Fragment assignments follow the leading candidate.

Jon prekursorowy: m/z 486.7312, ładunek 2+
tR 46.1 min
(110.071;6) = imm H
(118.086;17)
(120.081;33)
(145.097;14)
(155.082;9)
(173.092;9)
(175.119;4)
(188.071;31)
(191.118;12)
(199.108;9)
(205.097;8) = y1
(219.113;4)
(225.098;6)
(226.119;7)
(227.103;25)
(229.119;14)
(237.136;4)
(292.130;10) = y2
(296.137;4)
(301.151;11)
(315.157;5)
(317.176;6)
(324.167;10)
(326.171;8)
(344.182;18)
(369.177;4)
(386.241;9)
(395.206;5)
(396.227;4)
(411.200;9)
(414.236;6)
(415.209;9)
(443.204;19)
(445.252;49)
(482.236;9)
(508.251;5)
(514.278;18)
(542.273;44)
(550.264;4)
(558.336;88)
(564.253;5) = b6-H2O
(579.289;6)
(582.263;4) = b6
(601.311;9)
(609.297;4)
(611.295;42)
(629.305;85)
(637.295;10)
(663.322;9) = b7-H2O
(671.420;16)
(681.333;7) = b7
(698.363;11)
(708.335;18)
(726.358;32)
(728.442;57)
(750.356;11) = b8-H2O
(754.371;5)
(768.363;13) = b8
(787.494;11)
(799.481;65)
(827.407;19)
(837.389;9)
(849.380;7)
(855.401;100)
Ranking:
1. AQSHASVSW - 90%
Mods: none
Chemical formula: C42H61N13O14
Calculated mass: 971.4461 Da
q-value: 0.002
Protein: Ankyrin repeat and SAM domain-containing protein 1A (ANKS1A, Q92625)
Location: 1111-1119
Taxon: Homo sapiens
Precursor neutral mass: 971.448 Da
Probably mixed in: ATAGIIGVNR, 2+, precursor 486.29. Ions: b2 173.092, y1 175.119, b4 301.151, b5 414.236, y4 445.252, y5 558.336, y6 671.420, y7 728.442, y8 799.481

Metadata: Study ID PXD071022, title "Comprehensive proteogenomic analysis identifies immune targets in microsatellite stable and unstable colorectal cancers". The sample was taken from Homo sapiens. Sample conditions: material: primary tumor tissue (colon); clinical group: gastrointestinal stromal tumor; extract: HLA class I peptides (W6/32 immunoprecipitation). Was there a digestion step? No, the peptides were measured without protease treatment. Mass spectrometer used: Orbitrap Ascend.